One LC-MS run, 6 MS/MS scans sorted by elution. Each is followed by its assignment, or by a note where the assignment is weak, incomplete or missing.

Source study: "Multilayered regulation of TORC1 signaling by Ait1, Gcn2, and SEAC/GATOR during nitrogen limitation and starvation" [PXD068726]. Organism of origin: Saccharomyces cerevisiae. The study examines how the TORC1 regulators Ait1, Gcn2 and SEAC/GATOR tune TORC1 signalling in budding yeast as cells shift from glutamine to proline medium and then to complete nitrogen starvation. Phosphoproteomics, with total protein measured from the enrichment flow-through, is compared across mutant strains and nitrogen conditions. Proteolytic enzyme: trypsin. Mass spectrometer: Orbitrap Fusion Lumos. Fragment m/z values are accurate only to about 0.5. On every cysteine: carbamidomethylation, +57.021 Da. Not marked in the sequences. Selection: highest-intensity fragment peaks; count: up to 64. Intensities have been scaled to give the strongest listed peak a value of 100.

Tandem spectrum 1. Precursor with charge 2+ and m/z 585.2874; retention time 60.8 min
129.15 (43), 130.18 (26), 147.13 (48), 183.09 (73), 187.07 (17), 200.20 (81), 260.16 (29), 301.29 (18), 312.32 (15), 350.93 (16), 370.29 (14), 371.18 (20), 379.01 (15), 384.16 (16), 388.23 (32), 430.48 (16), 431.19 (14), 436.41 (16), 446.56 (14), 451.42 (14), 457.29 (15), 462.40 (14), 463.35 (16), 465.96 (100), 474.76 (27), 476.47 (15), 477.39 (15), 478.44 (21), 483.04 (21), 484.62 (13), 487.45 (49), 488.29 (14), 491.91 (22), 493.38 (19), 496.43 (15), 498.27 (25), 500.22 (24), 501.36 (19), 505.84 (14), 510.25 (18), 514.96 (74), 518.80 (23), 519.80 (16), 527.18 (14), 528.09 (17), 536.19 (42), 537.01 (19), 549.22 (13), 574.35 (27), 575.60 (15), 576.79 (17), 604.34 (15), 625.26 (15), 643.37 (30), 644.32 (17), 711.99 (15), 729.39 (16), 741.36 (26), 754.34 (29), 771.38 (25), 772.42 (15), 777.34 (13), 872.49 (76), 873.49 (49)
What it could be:
- AQTQS[+79.9663]SVQLK: 65%
- AQT[+79.9663]QSSVQLK: 30%
The site of the modification is ambiguous.
Protein: Regulatory protein MIG1 (MIG1, P27705); Neutral mass: 1168.560 Da
What each peak is (best match):
m/z 200.20: b2
m/z 872.49: y8-H3PO4
m/z 183.09: b2-NH3
m/z 873.49: y8-H3PO4 isotope
m/z 487.45: y4
m/z 147.13: y1
m/z 129.15: y1-H2O
m/z 536.19: parent-H3PO4++
m/z 388.23: y3
m/z 643.37: y6-H3PO4
m/z 260.16: y2
m/z 574.35: y5
m/z 741.36: y6
m/z 498.27: b5-H3PO4
m/z 771.38: y7-H3PO4
m/z 371.18: y6++ or y3-NH3
m/z 301.29: b3
m/z 772.42: y7-H3PO4 isotope
m/z 488.29: y4 isotope
m/z 370.29: y3-H2O

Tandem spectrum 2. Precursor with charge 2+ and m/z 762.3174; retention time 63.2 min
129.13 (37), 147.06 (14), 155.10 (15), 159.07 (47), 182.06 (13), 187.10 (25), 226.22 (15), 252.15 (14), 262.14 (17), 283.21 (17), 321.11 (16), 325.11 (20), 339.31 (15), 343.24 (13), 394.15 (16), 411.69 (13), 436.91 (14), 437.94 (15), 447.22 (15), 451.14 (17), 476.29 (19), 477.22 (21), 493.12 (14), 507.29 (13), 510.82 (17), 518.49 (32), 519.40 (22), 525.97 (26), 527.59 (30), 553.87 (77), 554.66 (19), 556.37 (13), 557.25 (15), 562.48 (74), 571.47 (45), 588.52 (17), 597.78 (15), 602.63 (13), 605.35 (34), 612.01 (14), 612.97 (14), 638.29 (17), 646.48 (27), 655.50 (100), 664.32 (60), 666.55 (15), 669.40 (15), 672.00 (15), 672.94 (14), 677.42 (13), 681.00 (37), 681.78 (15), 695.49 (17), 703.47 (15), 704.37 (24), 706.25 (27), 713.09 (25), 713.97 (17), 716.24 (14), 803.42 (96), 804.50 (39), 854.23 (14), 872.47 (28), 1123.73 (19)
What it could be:
- DASS[+79.9663]LS[+79.9663]PTSAGSRK: 50%
- DAS[+79.9663]SLS[+79.9663]PTSAGSRK: 50%
The site of the modification is ambiguous.
Protein: Bromodomain-containing factor 1 (BDF1, P35817); Neutral mass: 1522.620 Da
What each peak is (best match):
m/z 803.42: y8
m/z 159.07: a2
m/z 804.50: y8 isotope
m/z 129.13: y1-H2O
m/z 605.35: y6
m/z 518.49: y5
m/z 872.47: y9-H3PO4
m/z 706.25: y7
m/z 187.10: b2
m/z 447.22: y4
m/z 669.40: y12++
m/z 436.91: y9-H3PO4++
m/z 147.06: y1
m/z 343.24: b4-H3PO4

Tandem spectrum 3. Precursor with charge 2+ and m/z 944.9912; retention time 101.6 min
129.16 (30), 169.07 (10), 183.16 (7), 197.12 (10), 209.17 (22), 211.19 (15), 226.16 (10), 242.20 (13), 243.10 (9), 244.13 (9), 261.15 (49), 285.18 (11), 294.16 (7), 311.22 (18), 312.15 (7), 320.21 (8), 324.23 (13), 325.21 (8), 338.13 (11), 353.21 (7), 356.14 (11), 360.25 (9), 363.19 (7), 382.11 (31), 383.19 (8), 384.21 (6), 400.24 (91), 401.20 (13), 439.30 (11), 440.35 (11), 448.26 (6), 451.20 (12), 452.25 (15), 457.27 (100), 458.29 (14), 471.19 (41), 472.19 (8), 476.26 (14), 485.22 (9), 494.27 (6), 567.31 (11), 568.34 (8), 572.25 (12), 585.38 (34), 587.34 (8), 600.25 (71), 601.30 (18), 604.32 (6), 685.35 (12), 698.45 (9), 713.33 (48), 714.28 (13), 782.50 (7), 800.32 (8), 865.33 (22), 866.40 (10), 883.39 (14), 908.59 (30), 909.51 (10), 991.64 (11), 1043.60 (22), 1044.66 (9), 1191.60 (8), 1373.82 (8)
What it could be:
- DFHAELST[+79.9663]PLLKPVNK: 98%
Modifications: phosphorylation on T8; Elemental formula: C83H134N21O27P; Protein: Homocitrate synthase, mitochondrial (LYS21, Q12122); Neutral mass: 1887.968 Da
What each peak is:
m/z 457.27: y4
m/z 400.24: b3
m/z 600.25: b5
m/z 261.15: y2
m/z 713.33: b6
m/z 471.19: b4
m/z 585.38: y5
m/z 382.11: b3-H2O
m/z 129.16: y1-H2O
m/z 908.59: y8
m/z 601.30: b5 isotope
m/z 458.29: y4 isotope
m/z 883.39: b8-H3PO4
m/z 714.28: b6 isotope
m/z 401.20: b3 isotope
m/z 685.35: a6
m/z 572.25: a5
m/z 439.30: y4-H2O
m/z 991.64: y9-H3PO4
m/z 567.31: y5-H2O
m/z 909.51: y8 isotope
m/z 360.25: y3
m/z 244.13: y2-NH3
m/z 698.45: y6
m/z 472.19: b4 isotope
m/z 1191.60: b10
m/z 383.19: b3-H2O isotope
m/z 587.34: b10-H2O++
m/z 800.32: b7
m/z 782.50: b7-H2O

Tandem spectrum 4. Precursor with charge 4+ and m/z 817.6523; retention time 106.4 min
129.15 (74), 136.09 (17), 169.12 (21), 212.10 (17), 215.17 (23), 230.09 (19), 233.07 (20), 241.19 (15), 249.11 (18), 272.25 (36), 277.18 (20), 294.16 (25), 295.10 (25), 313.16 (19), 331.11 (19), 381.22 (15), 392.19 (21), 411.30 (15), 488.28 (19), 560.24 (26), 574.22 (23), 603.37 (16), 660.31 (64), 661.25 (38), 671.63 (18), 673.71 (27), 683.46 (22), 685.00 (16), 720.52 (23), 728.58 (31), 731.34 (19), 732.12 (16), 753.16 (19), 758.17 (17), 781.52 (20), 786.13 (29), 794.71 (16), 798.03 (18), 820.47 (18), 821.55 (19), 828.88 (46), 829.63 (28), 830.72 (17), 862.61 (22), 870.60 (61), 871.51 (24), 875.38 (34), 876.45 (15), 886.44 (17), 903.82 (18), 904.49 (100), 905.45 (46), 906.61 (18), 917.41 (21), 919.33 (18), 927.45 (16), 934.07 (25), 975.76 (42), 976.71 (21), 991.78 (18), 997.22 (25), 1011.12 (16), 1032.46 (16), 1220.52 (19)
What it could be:
- TKNESPAFEESPLT[+79.9663]PNVSNLKPFPSQSNK: 90%
Modifications: phosphorylation on T14; Elemental formula: C140H220N37O51P; Protein: Protein ORM2 (ORM2, Q06144); Neutral mass: 3266.580 Da
What each peak is:
m/z 904.49: y8
m/z 129.15: y1-H2O
m/z 660.31: y6
m/z 870.60: y16-H3PO4++
m/z 905.45: y8 isotope
m/z 828.88: y15++
m/z 875.38: b8
m/z 560.24: b5
m/z 1220.52: b11
m/z 230.09: b2
m/z 331.11: y3-NH3 or y6++
m/z 919.33: y16++
m/z 886.44: y8-H2O
m/z 212.10: b2-H2O
m/z 1032.46: y9
m/z 876.45: b8 isotope

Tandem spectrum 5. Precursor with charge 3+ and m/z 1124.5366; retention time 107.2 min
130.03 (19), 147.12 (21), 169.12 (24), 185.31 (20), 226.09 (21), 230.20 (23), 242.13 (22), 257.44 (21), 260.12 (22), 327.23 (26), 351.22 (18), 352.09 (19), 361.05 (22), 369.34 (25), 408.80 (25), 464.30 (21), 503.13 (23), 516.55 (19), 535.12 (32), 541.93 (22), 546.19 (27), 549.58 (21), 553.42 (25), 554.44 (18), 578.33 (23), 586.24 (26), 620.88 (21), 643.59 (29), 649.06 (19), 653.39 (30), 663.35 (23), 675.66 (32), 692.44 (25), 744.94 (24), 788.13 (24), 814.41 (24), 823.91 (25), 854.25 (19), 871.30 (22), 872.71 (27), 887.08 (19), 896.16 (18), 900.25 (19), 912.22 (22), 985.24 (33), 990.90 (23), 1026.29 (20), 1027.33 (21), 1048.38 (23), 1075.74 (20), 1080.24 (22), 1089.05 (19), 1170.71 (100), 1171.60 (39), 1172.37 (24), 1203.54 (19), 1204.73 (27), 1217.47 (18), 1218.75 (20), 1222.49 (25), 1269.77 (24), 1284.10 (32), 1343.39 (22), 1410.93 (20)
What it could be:
- KKGSGEDDEEETETT[+79.9663]PTSTVPVATIAQETLK: 35%
- KKGSGEDDEEETETTPTS[+79.9663]TVPVATIAQETLK: 15%
- KKGSGEDDEEETETTPT[+79.9663]STVPVATIAQETLK: 10%
- KKGS[+79.9663]GEDDEEETETTPTSTVPVATIAQETLK: 10%
The site of the modification is ambiguous.
Neutral mass: 3370.588 Da
What each peak is (best match):
m/z 1170.71: y11
m/z 1171.60: y11 isotope
m/z 985.24: y19-H3PO4++
m/z 653.39: b12++
m/z 1204.73: y22-H2O++ or b11
m/z 823.91: b23+++
m/z 1269.77: y12
m/z 361.05: y3
m/z 242.13: y2-H2O
m/z 260.12: y2
m/z 147.12: y1
m/z 130.03: y1-NH3

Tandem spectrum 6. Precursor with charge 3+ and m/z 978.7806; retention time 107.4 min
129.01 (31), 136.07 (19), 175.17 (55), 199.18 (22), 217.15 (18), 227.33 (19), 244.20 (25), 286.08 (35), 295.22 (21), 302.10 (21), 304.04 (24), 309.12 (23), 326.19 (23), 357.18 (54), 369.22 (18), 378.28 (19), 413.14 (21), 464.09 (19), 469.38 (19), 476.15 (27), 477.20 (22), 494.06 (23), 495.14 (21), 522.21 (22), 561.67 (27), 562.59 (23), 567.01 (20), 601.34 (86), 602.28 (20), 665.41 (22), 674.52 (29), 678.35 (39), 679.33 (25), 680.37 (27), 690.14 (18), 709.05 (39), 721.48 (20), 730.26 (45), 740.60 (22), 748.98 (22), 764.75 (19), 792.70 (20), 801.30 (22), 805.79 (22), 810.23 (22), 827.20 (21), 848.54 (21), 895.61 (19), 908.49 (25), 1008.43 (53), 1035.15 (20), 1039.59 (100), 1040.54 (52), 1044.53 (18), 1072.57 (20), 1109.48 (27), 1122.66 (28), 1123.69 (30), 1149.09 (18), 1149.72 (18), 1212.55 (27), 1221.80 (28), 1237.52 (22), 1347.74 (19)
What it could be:
- TDSAFPLSSKDS[+79.9663]PGINQTTNDITSSDR: 70%
- TDSAFPLSS[+79.9663]KDSPGINQTTNDITSSDR: 10%
- TDSAFPLS[+79.9663]SKDSPGINQTTNDITSSDR: 5%
The site of the modification is ambiguous.
Protein: Histidine permease (HIP1, P06775); Neutral mass: 2933.320 Da
What each peak is (best match):
m/z 601.34: b6-H2O
m/z 175.17: y1
m/z 357.18: b4-H2O
m/z 1008.43: y9
m/z 678.35: y6
m/z 286.08: b3-H2O
m/z 1109.48: y10
m/z 304.04: b3
m/z 810.23: y15++
m/z 1237.52: y11
m/z 522.21: b5
m/z 602.28: b6-H2O isotope
m/z 464.09: y4
m/z 217.15: b2